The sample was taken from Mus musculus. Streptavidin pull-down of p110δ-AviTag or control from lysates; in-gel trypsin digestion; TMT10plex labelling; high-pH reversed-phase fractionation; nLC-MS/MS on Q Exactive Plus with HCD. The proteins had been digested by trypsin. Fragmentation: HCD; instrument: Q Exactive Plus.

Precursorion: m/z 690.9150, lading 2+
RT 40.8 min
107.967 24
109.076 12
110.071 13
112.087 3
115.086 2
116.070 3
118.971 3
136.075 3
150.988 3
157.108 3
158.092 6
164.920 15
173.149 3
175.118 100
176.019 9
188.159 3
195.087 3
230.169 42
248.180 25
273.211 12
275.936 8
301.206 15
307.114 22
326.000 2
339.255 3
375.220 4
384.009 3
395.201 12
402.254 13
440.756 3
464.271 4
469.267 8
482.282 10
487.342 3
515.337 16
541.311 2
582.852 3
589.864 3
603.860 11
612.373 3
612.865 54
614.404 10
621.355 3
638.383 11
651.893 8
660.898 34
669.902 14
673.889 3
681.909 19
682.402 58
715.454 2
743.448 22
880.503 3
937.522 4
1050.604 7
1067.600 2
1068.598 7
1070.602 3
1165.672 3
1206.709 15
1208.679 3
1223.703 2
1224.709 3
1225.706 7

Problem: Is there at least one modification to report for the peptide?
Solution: Yes, modified as follows: a TMT 6/10/11-plex tag on the N-terminus.

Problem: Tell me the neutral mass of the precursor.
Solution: Result 1379.815 Da; calc: (m/z − 1.00728) × 2.

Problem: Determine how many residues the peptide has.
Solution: Its length is 10 residues.

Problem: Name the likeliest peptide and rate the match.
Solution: (+229.16)-ATLVEHGIRR
Estimated probability: 0.99

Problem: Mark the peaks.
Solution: y1 (175.118), y5 (638.383), b1 (301.206), b2 (402.254), b3 (515.337), b4 (614.404), b5 (743.448), b6 (880.503), b6(2+) (440.756), b7 (937.522), b7(2+) (469.267), b8 (1050.604), b9 (1206.709), b9(2+) (603.860), y1-H2O (157.108), y1-NH3 (158.092), y5-NH3 (621.355), a1 (273.211), a3 (487.342), a5 (715.454), precursor-H2O(2+) (681.909), precursor-NH3(2+) (682.402), internal HG (195.087), internal HGIR (464.271), immonium H (110.071), immonium R-NH3 (112.087), cleaved tag (230.169)

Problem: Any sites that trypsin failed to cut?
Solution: Cleavage did not occur after R9; the total is 1.

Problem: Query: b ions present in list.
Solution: b1, b2, b3, b4, b5, b6, b7, b8 and b9.

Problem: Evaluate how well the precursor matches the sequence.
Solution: Compared with the calculated m/z (690.9173), the error amounts to -3.3 ppm.